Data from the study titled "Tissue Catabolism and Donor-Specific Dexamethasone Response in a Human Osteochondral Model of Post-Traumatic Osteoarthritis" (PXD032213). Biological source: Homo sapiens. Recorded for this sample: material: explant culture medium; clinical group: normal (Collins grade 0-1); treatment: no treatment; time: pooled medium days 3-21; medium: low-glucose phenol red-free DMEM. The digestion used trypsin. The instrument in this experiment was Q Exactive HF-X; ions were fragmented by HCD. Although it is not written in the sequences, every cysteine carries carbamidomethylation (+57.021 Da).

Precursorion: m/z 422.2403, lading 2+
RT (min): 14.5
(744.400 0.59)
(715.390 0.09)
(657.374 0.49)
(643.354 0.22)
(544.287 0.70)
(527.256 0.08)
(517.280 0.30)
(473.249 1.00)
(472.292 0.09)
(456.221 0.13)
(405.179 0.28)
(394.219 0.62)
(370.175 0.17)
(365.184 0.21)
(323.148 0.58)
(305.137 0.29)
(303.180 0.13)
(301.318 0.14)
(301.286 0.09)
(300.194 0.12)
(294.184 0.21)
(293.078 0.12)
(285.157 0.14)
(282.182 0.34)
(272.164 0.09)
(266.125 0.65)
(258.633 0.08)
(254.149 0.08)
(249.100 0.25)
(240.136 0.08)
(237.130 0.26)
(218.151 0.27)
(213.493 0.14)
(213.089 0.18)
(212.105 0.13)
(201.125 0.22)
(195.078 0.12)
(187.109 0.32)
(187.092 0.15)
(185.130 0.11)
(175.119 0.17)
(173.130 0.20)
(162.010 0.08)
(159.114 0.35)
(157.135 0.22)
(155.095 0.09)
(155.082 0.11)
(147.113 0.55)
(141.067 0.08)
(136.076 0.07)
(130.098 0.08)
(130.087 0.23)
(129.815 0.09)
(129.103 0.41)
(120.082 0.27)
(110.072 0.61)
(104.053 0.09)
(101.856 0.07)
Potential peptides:
1. VSLAPNSR (0.95)
Formula: C35H62N12O12 | Mass error: +6.0 ppm | Intensity explained: 35% | Bonds covered: 5 of 7 | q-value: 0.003 | Protein match: Semaphorin-7A (SEMA7A, O75326) | Observed mass: 842.466 Da | Residues whose order the peaks leave open: P5-S7
Fragment ions: y_4 = 473.249, y_5 = 544.287, y_7 = 744.400, y_6 = 657.374, a_2 = 159.114, b_3-H2O = 282.182, b_2 = 187.109, y_4++ = 237.130, internal APNS = 370.175, y_1 = 175.119, y_4-NH3 = 456.221, b_3 = 300.194, internal SLA = 272.164, internal SLA-H2O = 254.149, y_5-NH3 = 527.256